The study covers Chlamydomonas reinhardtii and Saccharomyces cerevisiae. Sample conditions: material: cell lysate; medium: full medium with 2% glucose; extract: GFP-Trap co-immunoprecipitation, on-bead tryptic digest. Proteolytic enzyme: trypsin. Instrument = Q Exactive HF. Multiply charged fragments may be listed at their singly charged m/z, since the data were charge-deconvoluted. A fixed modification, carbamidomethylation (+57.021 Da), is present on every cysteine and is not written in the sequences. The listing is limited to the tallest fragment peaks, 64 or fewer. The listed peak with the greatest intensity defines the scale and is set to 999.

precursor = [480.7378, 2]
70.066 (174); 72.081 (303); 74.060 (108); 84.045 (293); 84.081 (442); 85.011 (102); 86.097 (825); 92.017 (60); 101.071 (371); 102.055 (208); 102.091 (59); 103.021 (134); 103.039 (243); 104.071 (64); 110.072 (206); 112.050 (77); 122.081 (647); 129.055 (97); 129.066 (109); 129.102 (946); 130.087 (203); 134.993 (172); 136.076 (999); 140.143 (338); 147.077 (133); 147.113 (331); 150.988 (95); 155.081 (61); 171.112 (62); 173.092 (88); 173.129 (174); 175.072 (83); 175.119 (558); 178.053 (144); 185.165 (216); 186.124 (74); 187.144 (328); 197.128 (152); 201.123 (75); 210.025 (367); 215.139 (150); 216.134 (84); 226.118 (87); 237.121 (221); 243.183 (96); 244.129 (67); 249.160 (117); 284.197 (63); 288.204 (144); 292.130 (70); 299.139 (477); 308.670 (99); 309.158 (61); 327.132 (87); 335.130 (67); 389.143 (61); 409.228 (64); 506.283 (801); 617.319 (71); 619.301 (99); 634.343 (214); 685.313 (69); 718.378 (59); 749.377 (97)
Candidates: {"YYQPPHR": "good, 95%"}
Modified residues: none
Chemical formula: C45H61N13O11
Monoisotopic mass: 959.4613 Da
Mass error: -0.3 ppm
Bonds covered: 4 of 6
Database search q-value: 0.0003
Protein match: Coatomer subunit zeta (RET3, P53600)
Species: Saccharomyces cerevisiae
Residues the ladder does not order: P5-H6
Assigned peaks: 175.119: y(1) +R, 409.228: y(3) +PH, 506.283: y(4) +P, 634.343: y(5) +Q, 327.132: b(2) +YY, 617.319: y(5)-17, 309.158: y(5)-17^2, 299.139: a(2), 70.066: P immonium, 84.045: Q-17 immonium, 101.071: Q immonium, 110.072: H immonium, 136.076: Y immonium